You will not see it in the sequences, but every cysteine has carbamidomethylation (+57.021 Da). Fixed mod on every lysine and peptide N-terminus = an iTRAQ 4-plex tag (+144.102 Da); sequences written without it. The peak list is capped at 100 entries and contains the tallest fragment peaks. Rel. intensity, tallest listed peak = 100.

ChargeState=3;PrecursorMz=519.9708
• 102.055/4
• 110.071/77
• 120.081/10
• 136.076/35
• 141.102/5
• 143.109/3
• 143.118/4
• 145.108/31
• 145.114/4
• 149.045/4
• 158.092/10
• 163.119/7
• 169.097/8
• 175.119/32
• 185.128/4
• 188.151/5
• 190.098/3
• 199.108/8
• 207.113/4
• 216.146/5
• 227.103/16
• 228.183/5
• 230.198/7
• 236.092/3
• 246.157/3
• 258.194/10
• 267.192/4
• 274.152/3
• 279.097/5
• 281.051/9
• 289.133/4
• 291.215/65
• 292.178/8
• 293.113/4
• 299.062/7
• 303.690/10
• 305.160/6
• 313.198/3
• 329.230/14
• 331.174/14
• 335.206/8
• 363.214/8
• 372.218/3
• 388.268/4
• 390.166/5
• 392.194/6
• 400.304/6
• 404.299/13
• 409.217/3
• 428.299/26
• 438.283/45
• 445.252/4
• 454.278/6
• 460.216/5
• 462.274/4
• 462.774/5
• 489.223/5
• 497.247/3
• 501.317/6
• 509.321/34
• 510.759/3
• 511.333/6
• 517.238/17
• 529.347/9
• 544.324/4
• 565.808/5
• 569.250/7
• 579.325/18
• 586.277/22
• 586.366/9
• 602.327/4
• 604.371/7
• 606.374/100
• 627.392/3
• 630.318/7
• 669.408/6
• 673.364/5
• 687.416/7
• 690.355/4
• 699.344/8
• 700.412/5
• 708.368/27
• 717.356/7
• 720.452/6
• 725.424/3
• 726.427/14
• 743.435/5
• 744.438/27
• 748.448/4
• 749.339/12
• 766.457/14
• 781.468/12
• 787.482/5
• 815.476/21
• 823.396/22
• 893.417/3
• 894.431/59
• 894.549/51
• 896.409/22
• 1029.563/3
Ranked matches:
* IAVTGTGAHPAFK (prob. 99%)
Modified residues: only the fixed ones
Formula: C66[13C]6H116N18[15N]2O18
Calculated mass: 1556.8918 Da
Bond coverage: 12 of 12
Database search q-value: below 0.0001
Source protein: Glutathione peroxidase 7 (Gpx7, Q99LJ6)
Observed mass: 1556.891 Da
Order not shown by the fragments: none
Explained peaks:
291.215 → y_1
438.283 → y_2
509.321 → y_3
606.374 → y_4
303.690 → y_4^2
743.435 → y_5
372.218 → y_5^2
1029.563 → y_9
565.808 → y_10^2
258.194 → b_1
329.230 → b_2
428.299 → b_3
529.347 → b_4
586.366 → b_5
687.416 → b_6
744.438 → b_7
815.476 → b_8
511.333 → b_4-18
669.408 → b_6-18
726.427 → b_7-18
230.198 → a_1
400.304 → a_3
787.482 → a_8
141.102 → internal-PA-28
169.097 → internal-PA
110.071 → Imm-H
120.081 → Imm-F
145.108 → whole tag

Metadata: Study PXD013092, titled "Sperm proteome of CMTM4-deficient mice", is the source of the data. The biological source of the sample is Mus musculus. Experimental condition: material: sperm; itraq mix: Cmtm4 knockout and wild type. Protease: trypsin. Spectrometer: Q Exactive.